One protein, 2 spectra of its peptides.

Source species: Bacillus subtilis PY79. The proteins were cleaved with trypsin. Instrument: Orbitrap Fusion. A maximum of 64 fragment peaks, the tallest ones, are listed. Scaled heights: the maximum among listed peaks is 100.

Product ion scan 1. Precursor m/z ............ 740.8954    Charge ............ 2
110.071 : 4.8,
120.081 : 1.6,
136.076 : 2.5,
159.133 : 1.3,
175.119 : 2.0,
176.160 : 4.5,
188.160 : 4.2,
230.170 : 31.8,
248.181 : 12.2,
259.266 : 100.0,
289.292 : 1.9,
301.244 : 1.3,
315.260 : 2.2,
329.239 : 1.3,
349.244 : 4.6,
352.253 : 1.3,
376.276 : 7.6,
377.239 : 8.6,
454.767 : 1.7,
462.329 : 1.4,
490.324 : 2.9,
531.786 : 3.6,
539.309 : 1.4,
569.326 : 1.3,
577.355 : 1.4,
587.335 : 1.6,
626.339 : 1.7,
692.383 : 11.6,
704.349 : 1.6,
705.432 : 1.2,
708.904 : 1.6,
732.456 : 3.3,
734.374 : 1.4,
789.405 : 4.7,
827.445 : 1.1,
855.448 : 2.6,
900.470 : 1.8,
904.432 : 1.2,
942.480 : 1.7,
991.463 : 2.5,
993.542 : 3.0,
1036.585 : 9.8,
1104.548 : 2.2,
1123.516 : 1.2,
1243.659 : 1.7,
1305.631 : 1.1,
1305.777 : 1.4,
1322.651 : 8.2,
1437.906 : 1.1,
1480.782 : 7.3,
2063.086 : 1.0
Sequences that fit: {"(+229.16)-FISDYSM(+31.99)K(+229.16)": 0.90}
Fragment matches: 230.170 [tag ion], 692.383 [b4], 377.239 [b1], 376.276 [y1], 1480.782 [precursor], 789.405 [y4], 349.244 [a1], 490.324 [b2], 855.448 [b5], 991.463 [y6], 136.076 [imm. Y], 1104.548 [y7], 942.480 [b6], 626.339 [y3], 120.081 [imm. F], 462.329 [a2], 539.309 [y2], 577.355 [b3], 904.432 [y5]

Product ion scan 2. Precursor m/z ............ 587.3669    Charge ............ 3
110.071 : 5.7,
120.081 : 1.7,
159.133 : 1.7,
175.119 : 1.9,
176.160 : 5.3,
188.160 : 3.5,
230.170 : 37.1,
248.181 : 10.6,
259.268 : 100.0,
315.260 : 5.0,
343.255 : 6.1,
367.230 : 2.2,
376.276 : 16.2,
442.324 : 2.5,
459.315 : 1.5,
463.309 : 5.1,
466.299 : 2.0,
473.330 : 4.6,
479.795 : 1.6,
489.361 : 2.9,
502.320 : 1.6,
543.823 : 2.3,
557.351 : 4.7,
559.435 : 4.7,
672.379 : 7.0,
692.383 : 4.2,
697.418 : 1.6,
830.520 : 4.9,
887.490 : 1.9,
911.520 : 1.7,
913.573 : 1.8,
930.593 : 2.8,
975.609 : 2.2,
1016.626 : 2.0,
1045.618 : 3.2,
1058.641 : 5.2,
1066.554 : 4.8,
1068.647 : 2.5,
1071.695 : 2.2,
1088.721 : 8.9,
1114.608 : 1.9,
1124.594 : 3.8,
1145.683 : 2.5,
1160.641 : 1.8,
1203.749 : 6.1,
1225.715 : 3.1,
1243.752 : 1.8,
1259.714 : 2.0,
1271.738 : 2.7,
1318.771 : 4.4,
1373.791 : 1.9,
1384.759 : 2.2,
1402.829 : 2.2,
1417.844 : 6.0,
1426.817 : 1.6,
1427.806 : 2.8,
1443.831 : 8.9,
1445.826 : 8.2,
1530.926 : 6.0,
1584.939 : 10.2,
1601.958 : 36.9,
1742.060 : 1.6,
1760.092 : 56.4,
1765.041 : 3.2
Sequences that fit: {"(+229.16)-LVDDQNK(+229.16)LK(+229.16)": 0.99}
Fragment matches: 1760.092 [precursor], 230.170 [tag ion], 376.276 [y1], 1088.721 [y5], 672.379 [b4], 1203.749 [y6], 343.255 [b1], 1417.844 [y8], 315.260 [a1], 557.351 [b3], 1318.771 [y7], 489.361 [y2], 1271.738 [b7], 442.324 [b2], 1071.695 [y5-17]

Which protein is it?
Inosine-5'-monophosphate dehydrogenase (guaB, P21879).

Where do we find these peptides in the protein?
FISDYSMK (145-152), LVDDQNKLK (188-196).

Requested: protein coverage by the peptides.
They cover 17 of 488 residues (3%).